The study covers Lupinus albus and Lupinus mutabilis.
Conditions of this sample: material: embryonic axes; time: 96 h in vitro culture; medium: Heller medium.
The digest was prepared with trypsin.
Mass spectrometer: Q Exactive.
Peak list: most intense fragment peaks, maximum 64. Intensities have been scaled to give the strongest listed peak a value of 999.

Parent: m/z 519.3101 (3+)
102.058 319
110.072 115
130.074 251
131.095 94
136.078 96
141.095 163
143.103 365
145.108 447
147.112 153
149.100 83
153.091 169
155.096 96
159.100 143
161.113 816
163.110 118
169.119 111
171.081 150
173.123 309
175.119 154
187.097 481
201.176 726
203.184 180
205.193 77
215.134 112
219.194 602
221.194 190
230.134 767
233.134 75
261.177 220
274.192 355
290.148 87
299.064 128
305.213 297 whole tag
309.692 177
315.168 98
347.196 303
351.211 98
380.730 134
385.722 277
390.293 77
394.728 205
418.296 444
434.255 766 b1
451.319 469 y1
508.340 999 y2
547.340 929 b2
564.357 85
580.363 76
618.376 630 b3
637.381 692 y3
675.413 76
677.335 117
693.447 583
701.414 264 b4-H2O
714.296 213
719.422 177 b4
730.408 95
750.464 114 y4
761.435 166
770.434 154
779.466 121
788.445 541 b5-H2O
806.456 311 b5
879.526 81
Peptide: [iTRAQ8plex]-ELATSIEGK[iTRAQ8plex] - 0.99
Molecular formula: C54[13C]14H118N16[15N]2O22 | Calculated monoisotopic mass: 1554.9078 Da | Error: +0.4 ppm | Share of listed intensity explained: 35% | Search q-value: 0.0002 | Precursor neutral mass: 1554.908 Da